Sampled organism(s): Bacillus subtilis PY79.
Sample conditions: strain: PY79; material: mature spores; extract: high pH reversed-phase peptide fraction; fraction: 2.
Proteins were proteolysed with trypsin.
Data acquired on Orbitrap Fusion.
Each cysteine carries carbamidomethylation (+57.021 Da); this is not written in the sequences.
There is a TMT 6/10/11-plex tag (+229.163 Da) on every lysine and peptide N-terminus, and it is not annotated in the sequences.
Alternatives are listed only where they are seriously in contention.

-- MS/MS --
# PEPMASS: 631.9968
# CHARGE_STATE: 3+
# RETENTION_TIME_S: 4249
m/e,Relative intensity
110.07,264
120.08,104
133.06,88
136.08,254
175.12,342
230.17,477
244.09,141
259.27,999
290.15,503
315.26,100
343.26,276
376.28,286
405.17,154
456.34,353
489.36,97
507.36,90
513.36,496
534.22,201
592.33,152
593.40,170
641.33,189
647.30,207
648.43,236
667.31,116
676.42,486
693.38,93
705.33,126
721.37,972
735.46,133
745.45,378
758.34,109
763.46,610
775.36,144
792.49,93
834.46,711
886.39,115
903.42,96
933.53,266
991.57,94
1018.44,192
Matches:
* LLGYSIN(deam)QQIEN(deam)DR: confident, 99%
PTMs: deamidation on N7 and deamidation on N12
Elemental formula: C79[13C]4H133N20[15N]O29
Calculated monoisotopic mass: 1892.9683 Da
Error: +0.2 ppm
Matched intensity: 56%
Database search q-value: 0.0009
Protein: Global transcriptional regulator CodY (codY, P39779)
Measured neutral mass: 1892.969 Da
Residues the ladder does not order: none
Annotated peaks: 175.12 [y1]; 290.15 [y2]; 405.17 [y3]; 534.22 [y4]; 647.30 [y5]; 775.36 [y6]; 903.42 [y7]; 1018.44 [y8]; 343.26 [b1]; 456.34 [b2]; 513.36 [b3]; 676.42 [b4]; 763.46 [b5]; 991.57 [b7]; 758.34 [y6-NH3]; 886.39 [y7-NH3]; 745.45 [b5-H2O]; 315.26 [a1]; 648.43 [a4]; 735.46 [a5]; 244.09 [internal-N(deam)Q]; 136.08 [immonium Y]; 230.17 [intact tag]